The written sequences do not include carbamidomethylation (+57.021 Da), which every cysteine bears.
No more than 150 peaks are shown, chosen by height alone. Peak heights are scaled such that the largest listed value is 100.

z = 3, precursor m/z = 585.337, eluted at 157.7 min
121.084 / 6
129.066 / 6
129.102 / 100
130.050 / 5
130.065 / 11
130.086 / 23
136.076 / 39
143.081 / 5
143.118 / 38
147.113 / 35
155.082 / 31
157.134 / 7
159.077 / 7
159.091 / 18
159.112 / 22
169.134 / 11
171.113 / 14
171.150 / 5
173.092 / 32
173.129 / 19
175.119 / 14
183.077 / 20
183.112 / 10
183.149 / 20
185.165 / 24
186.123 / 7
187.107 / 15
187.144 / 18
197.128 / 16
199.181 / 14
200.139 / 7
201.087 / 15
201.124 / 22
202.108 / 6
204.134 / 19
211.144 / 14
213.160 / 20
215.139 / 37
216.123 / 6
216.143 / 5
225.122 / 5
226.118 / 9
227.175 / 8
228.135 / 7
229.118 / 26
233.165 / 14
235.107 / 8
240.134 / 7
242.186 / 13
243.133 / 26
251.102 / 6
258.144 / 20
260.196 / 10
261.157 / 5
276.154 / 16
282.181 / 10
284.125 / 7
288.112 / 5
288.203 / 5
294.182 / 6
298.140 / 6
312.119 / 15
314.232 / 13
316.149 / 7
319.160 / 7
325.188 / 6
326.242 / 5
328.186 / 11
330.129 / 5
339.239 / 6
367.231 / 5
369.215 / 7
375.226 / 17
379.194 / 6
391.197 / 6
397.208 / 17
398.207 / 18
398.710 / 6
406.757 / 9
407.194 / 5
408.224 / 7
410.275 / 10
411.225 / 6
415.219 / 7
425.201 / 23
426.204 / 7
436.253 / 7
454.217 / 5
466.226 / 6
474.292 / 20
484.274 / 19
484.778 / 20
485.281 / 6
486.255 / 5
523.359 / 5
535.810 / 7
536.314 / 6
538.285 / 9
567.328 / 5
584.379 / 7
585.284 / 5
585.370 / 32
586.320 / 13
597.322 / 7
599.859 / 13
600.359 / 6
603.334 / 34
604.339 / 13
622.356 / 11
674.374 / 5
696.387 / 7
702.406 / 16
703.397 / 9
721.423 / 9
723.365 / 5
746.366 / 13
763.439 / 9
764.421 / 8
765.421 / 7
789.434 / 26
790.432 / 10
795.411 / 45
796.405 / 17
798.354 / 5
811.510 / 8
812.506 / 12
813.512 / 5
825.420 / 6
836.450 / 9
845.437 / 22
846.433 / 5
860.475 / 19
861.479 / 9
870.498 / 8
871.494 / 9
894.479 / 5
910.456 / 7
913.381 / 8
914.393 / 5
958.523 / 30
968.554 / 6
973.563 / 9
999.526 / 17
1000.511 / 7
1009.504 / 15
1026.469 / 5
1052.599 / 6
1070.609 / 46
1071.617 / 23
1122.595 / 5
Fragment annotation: 129.102 y1-H2O+, 130.086 y1-NH3+, 147.113 y1+, 173.092 a2+, 183.077 b2-H2O+, 201.087 b2+, 258.144 y2-H2O+, 276.154 y2+, 282.181 internal PLA, 298.140 internal SVE-H2O, 312.119 b3-H2O+, 316.149 internal SVE, 328.186 internal VEV, 330.129 b3+, 339.239 internal LKP, 369.215 internal PLAS, 375.226 y3+, 410.275 internal KPLA, 415.219 internal SVEV, 425.201 b4-H2O+, 426.204 b4-H2O+ isotope, 474.292 y4+, 535.810 y10++, 536.314 y10++ isotope, 538.285 b5-H2O+, 567.328 b11-H2O++, 597.322 internal PLASVE, 599.859 y11++, 600.359 y11++ isotope, 603.334 y5+, 604.339 y5+ isotope, 702.406 y6+, 763.439 b7-H2O+, 764.421 b7-NH3+, 765.421 b7-NH3+ isotope, 789.434 y7+, 790.432 y7+ isotope, 860.475 y8+, 861.479 y8+ isotope, 973.563 y9+, 1052.599 b10+, 1070.609 y10+, 1071.617 y10+ isotope
Peptide call: EAEILKPLASVEVVEK
Chance of being right: 99%
Elemental formula: C79H136N18O26
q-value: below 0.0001
Observed mass: 1752.989 Da
Looks chimeric with: AVYDVTLNFK, charge 2, m/z 585.31; its peaks: 171.113 b2+, 294.182 y2+, 408.224 y3+, 622.356 y5+, 721.423 y6+, 836.450 y7+

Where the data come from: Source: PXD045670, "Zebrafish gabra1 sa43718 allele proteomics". The sample under study is from Danio rerio. Proteomics of whole brain homogenates from zebrafish larvae carrying the gabra1 sa43718 nonsense allele compared with wildtype siblings. Pools of nine brains per genotype with two biological replicates were analysed to find proteins with abnormal expression after loss of gabra1 function. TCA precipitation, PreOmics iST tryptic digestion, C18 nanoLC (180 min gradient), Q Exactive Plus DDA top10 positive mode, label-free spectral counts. Sample conditions: material: whole brain homogenate. The protease here was trypsin.